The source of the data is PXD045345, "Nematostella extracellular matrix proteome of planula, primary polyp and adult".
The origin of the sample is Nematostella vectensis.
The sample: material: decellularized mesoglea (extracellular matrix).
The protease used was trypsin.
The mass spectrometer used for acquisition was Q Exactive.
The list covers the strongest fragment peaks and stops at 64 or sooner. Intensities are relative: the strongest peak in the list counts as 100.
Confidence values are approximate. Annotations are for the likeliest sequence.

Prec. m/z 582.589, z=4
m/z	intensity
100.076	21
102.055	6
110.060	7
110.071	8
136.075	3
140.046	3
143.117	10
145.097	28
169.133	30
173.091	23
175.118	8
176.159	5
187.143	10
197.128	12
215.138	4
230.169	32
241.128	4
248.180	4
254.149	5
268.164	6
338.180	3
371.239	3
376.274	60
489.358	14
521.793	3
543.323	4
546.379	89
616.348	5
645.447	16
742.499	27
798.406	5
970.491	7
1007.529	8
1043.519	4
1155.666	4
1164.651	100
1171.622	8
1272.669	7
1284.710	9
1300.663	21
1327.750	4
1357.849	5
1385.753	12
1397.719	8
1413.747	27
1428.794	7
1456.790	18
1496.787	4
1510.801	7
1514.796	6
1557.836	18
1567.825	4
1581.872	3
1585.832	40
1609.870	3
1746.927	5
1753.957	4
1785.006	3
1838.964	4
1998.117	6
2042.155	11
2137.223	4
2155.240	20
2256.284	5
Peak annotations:
| m/z | ion |
|---|---|
| 376.274 | y1 +K[TMT6plex] |
| 489.358 | y2 +L |
| 546.379 | y3 +G |
| 645.447 | y4 +V |
| 742.499 | y5 +P |
| 1357.849 | y8 +K[TMT6plex]EE |
| 1785.006 | y12 |
| 2042.155 | y14 +TR |
| 2155.240 | y15 +I |
| 2256.284 | y16 +T |
| 173.091 | b2 +AT |
| 543.323 | b5 +ITR |
| 970.491 | b9 |
| 1327.750 | b10 +K[TMT6plex] |
| 1456.790 | b11 +E |
| 1585.832 | b12 +E |
| 1838.964 | b15 +PVG |
| 2137.223 | y15-H2O |
| 268.164 | b3-H2O |
| 1567.825 | b12-H2O |
| 145.097 | a2 |
| 1428.794 | a11 |
| 1557.836 | a12 |
| 169.133 | PV-CO internal |
| 187.143 | TI-CO internal |
| 197.128 | PV internal |
| 215.138 | TI internal |
| 254.149 | PVG internal |
| 371.239 | ITR internal |
| 616.348 | K[TMT6plex]EE internal |
| 102.055 | immonium E |
| 230.169 | cleaved tag |
Hits:
#1 ATITRPNTDK[TMT6plex]EEPVGLK[TMT6plex] 99%
Modifications: a TMT 6/10/11-plex tag on K10 and a TMT 6/10/11-plex tag on K17
Intensity explained: 61%
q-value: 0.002
Protein's organism: Nematostella vectensis
Order not shown by the fragments: T4-R5, P6-D9